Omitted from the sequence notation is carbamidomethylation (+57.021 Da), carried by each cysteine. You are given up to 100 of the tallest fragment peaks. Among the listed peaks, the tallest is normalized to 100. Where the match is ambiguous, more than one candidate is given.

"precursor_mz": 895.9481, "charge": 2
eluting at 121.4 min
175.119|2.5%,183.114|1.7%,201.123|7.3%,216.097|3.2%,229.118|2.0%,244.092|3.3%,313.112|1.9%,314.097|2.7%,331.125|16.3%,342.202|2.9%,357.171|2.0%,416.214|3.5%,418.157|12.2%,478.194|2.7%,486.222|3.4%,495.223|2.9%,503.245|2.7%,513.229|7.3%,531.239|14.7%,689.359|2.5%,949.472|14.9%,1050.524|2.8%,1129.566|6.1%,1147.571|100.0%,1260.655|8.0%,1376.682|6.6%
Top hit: LSSQDIPTPYNGTLER, probability 0.99
Monoisotopic mass: 1789.8846 Da
Cleavages seen: 8 of 15
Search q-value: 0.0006
Precursor neutral mass: 1789.882 Da
Order taken from the database: L1-S2, S3-Q4, P9-Y10, N11-E15
Marked peaks: 175.12 y1, 183.11 b2-H2O, 201.12 b2, 216.10 internal SQ, 229.12 internal DI, 244.09 internal QD, 313.11 internal SQD-H2O, 331.13 internal SQD, 416.21 b4, 418.16 internal SSQD, 503.25 a5, 513.23 b5-H2O, 531.24 b5, 689.36 y6, 949.47 y8, 1050.52 y9, 1129.57 y10-H2O, 1147.57 y10, 1260.66 y11

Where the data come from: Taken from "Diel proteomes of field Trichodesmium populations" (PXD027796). The sample: organism: Trichodesmium; material: colonies of mixed morphology; setting: open ocean surface, subtropical Atlantic; extract: SDS protein extract, tryptic digest. The digesting enzyme was trypsin. The data come from Q Exactive HF.